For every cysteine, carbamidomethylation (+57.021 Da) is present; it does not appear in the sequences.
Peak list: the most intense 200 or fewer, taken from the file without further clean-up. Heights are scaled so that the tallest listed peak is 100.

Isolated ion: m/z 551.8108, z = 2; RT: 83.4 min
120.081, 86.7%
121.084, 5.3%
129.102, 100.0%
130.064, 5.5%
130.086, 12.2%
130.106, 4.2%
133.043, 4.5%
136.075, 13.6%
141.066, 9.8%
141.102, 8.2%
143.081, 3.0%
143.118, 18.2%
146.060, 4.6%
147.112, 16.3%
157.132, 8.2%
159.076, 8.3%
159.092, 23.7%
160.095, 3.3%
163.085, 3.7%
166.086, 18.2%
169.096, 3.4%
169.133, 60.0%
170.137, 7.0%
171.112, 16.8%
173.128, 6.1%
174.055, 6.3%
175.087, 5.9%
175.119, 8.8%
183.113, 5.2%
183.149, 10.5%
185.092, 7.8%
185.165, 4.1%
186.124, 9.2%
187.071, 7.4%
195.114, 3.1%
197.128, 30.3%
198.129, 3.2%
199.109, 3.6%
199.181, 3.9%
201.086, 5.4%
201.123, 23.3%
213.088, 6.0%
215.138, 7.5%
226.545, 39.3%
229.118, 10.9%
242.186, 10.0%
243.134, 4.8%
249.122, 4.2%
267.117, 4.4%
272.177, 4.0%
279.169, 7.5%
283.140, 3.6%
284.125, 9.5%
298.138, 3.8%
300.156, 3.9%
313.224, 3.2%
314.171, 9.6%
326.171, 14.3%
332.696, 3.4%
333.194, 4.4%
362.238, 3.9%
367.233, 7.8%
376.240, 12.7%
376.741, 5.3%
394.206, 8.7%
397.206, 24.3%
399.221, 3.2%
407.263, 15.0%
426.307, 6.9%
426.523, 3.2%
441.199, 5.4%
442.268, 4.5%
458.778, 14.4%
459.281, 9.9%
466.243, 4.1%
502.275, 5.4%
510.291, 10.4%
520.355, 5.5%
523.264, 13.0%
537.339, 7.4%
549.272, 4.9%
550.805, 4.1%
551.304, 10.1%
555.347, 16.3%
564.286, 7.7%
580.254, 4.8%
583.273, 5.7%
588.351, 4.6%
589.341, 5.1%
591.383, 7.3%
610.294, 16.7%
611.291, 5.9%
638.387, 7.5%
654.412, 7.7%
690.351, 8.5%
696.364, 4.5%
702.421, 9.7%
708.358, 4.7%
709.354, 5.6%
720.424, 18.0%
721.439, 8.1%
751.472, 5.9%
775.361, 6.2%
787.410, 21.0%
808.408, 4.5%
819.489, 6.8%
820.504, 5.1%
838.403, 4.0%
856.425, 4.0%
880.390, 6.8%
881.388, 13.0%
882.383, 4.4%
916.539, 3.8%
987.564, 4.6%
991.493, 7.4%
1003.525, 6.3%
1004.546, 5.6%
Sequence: ADPVEAIKIF (99%)
Modified residues: none; Theoretical neutral mass: 1101.6070 Da; Precursor mass error: +0.0 ppm; Explained intensity: 28%; Protein: Large ribosomal subunit protein uL10 (rplJ, H9UF11); Protein's organism: Fervidobacterium pennivorans; Observed mass: 1101.607 Da; Order taken from the database: A1-D2
Assigned peaks:
immonium F: 120.081
immonium F iso1: 121.084
a2: 159.076
y1: 166.086
b2: 187.071
y2: 279.169
b3: 284.125
internal VEA: 300.156
internal AIK: 313.224
internal EAI: 314.171
internal PVE: 326.171
internal PVEA: 397.206
y3: 407.263
internal AIKI: 426.307
internal DPVE: 441.199
y8²⁺: 458.778
y8²⁺ iso1: 459.281
internal PVEAI: 510.291
y4: 520.355
b6: 583.273
y5: 591.383
internal PVEAIK: 638.387
b7: 696.364
y6-H2O: 702.421
y6: 720.424
y7: 819.489
y8: 916.539

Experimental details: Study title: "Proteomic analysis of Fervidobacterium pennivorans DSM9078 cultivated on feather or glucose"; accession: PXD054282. organism=Fervidobacterium pennivorans DSM 9078. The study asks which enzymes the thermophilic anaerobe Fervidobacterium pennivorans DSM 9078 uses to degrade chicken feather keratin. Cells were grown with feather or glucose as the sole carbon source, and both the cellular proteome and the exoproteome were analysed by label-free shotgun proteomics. Conditions of this sample: strain: DSM 9078; genome: CP003260. Digestion protease: trypsin. The experiment used Orbitrap Exploris 480 as its mass spectrometer.